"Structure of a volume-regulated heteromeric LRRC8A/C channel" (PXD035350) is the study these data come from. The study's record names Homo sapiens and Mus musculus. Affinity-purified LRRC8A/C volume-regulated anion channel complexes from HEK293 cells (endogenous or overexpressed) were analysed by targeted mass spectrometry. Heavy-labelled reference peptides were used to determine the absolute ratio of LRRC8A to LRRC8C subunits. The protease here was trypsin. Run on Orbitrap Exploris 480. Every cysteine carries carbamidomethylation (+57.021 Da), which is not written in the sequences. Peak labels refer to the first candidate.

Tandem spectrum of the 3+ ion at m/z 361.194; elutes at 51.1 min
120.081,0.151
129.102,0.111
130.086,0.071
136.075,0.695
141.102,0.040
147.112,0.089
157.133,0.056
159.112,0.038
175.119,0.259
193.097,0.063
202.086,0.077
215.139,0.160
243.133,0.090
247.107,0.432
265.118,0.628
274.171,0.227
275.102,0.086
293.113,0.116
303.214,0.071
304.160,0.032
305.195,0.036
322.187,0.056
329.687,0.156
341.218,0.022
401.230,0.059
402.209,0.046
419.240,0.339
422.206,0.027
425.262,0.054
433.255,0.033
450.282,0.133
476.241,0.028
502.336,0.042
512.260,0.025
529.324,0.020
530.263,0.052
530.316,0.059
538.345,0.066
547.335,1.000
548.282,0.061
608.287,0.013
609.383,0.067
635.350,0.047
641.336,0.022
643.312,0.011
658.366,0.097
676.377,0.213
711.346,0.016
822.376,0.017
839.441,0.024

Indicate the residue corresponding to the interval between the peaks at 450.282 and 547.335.
The residue mass of proline (P) is 97.053, which matches the gap of 97.053.

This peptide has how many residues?
8 amino acid residues.

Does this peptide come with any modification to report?
No, nothing to report.

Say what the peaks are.
120.081  F immonium
129.102  y1-H2O
130.086  y1-NH3
136.075  Y immonium
147.112  y1
215.139  a2
243.133  b2
265.118  int(EY-CO)
274.171  y4++
275.102  int(EY-H2O)
293.113  int(EY)
303.214  y2
329.687  y5-H2O++
401.230  int(PFR)
433.255  y3-NH3
450.282  y3
529.324  y4-H2O
547.335  y4
658.366  y5-H2O
676.377  y5
839.441  y6

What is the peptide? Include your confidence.
IEYEPFRK (99%)

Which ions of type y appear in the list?
y1, y2, y3, y4, y5 and y6.

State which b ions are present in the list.
b2.